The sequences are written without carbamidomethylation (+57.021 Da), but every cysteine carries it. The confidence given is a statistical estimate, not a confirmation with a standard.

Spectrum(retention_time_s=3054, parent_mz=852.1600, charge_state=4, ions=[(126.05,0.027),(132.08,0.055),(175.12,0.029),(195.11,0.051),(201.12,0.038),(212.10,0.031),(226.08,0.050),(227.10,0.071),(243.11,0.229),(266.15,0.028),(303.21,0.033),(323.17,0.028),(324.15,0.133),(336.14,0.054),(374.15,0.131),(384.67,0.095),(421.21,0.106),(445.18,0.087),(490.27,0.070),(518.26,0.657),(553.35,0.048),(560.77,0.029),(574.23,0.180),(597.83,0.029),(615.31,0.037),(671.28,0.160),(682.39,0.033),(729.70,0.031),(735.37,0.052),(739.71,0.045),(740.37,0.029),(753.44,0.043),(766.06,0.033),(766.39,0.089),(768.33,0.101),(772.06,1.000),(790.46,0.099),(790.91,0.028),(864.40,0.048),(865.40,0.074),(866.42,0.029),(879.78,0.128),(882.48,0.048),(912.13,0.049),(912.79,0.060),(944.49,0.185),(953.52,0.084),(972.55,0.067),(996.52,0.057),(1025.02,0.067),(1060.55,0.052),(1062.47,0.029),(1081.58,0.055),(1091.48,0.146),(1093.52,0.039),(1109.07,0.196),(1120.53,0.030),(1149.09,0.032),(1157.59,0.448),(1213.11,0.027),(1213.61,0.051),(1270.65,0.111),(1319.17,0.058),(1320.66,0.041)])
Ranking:
- NQMAEPPPPEPPAGPSEVEQQLQAEAEHLRK as its M+1 isotope: 0.90
Theoretical neutral mass: 3403.6467 Da
Cleavages seen: 20 of 30
From protein: Golgin subfamily A member 2 (GOLGA2, Q08379)
Location: 444-474
Species: Homo sapiens
Order not shown by the fragments: N1-Q2, P9-E10, P15-Q21, H28-L29, R30-K31
Fragment assignments:
m/z 195.11: internal-PP
m/z 226.08: b2-NH3
m/z 227.10: internal-EP
m/z 243.11: b2
m/z 266.15: internal-PPA
m/z 303.21: y2
m/z 323.17: internal-PPAG
m/z 324.15: internal-EPP
m/z 374.15: b3
m/z 421.21: internal-EPPP
m/z 445.18: b4
m/z 518.26: internal-PPPPE
m/z 553.35: y4
m/z 574.23: b5
m/z 597.83: y10^2+
m/z 615.31: internal-PPPPEP
m/z 671.28: b6
m/z 682.39: y5
m/z 739.71: y20^3+
m/z 753.44: y6
m/z 768.33: b7
m/z 772.06: y21^3+
m/z 865.40: b8
m/z 879.78: y24^3+
m/z 882.48: y7
m/z 912.13: y25^3+
m/z 944.49: y26^3+
m/z 953.52: y8
m/z 996.52: y17^2+
m/z 1025.02: y18^2+
m/z 1060.55: y19^2+
m/z 1081.58: y9
m/z 1091.48: b10
m/z 1109.07: y20^2+
m/z 1149.09: y21-NH3^2+
m/z 1157.59: y21^2+
m/z 1213.11: y22-H2O^2+
m/z 1213.61: y22-NH3^2+
m/z 1270.65: y23^2+
m/z 1319.17: y24^2+

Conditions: This one is from Homo sapiens. Proteins were proteolysed with trypsin. Ion dissociation was performed by HCD.